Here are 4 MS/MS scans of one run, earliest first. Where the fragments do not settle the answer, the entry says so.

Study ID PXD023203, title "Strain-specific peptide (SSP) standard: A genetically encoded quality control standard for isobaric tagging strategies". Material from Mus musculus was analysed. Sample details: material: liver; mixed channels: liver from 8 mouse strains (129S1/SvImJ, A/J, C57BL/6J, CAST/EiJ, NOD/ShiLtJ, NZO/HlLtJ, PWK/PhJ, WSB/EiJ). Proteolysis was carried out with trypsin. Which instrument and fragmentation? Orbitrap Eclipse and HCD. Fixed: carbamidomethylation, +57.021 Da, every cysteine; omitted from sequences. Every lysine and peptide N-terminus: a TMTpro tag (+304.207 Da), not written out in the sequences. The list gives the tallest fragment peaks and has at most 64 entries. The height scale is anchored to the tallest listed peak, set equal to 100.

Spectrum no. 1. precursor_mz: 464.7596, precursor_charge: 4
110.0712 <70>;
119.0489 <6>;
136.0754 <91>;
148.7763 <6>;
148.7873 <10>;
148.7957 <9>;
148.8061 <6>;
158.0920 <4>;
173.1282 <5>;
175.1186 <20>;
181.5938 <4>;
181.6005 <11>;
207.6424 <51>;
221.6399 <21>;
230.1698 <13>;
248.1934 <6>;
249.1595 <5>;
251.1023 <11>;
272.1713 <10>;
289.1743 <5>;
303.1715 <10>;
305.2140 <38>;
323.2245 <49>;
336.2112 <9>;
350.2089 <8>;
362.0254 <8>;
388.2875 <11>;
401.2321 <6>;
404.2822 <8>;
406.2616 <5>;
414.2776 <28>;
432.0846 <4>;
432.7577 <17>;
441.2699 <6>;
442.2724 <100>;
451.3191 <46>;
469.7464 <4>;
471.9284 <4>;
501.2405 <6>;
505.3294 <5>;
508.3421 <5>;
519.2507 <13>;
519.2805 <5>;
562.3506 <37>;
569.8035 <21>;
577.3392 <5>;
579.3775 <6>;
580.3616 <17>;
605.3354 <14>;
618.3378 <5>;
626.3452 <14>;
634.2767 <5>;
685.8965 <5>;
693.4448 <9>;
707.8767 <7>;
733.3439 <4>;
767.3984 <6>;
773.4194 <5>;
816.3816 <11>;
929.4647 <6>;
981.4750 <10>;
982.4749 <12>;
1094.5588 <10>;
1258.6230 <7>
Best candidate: no confident match

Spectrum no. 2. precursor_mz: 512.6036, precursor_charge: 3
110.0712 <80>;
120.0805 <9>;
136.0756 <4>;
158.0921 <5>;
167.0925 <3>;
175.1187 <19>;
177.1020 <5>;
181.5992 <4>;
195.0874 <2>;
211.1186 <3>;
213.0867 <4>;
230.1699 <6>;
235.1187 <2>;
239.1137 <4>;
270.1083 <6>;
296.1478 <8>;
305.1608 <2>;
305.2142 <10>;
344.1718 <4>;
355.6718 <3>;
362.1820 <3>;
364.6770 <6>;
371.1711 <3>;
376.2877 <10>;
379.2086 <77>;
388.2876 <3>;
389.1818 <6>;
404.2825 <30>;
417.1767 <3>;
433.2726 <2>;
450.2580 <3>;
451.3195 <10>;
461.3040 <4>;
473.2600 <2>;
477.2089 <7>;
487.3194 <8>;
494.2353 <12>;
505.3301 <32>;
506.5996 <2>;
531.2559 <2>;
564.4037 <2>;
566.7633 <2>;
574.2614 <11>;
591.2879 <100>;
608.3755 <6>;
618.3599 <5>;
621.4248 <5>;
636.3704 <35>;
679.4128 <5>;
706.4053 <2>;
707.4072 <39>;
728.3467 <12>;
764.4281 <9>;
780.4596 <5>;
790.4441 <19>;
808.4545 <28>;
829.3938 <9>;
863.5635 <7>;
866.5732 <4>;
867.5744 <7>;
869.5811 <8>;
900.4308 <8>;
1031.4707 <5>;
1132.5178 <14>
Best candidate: VTMATHPDGFR 0.99
Modifications: only the fixed ones | Elemental formula: C61[13C]7H107N17[15N]2O19S | Error: +0.2 ppm | Bonds covered: 9 of 10 | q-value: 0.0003 | Order not shown by the fragments: G9-F10
Annotation: 175.1187 = y1; 379.2086 = y3; 494.2353 = y4; 591.2879 = y5; 296.1478 = y5(2+); 728.3467 = y6; 364.6770 = y6(2+); 829.3938 = y7; 900.4308 = y8; 1031.4707 = y9; 1132.5178 = y10; 566.7633 = y10(2+); 404.2825 = b1; 505.3301 = b2; 636.3704 = b3; 707.4072 = b4; 808.4545 = b5; 473.2600 = b6(2+); 158.0921 = y1-NH3; 305.1608 = y2-NH3; 362.1820 = y3-NH3; 477.2089 = y4-NH3; 574.2614 = y5-NH3; 355.6718 = y6-H2O(2+); 487.3194 = b2-H2O; 618.3599 = b3-H2O; 790.4441 = b5-H2O; 376.2877 = a1; 608.3755 = a3; 679.4128 = a4; 780.4596 = a5; 506.5996 = p-H2O(3+); 211.1186 = internal TH-CO; 213.0867 = internal PD; 235.1187 = internal HP; 239.1137 = internal TH; 270.1083 = internal PDG; 417.1767 = internal PDGF; 110.0712 = Imm-H; 120.0805 = Imm-F; 305.2142 = cleaved tag

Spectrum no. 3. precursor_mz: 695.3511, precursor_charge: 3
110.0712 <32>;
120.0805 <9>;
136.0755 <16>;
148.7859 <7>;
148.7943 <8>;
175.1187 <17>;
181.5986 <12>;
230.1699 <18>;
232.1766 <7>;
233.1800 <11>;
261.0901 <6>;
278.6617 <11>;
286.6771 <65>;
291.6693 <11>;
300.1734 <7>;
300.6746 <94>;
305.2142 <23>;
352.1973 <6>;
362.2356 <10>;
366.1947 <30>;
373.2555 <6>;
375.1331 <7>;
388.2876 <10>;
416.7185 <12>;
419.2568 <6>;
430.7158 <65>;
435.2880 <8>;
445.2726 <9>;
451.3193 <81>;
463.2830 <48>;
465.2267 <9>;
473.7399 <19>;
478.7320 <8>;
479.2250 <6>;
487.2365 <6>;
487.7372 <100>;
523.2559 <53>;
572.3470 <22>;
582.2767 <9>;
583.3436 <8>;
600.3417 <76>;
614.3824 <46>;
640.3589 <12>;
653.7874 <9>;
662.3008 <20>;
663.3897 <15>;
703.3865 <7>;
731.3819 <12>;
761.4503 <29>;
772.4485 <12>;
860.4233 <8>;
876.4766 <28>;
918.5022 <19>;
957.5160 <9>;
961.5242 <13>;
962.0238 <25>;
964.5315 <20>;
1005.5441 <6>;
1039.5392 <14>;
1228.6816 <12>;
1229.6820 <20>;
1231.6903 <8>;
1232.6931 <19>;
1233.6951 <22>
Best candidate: no peptide assigned

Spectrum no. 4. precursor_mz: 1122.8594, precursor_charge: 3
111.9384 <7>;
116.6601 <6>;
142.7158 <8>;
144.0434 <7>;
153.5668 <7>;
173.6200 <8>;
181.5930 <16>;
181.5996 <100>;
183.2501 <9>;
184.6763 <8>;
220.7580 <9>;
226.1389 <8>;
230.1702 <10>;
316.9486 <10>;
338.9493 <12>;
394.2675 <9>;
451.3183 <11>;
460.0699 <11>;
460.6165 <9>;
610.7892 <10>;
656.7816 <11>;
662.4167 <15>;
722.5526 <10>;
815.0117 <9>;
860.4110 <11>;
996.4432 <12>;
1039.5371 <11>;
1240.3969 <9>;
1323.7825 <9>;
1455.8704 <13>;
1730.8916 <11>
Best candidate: none found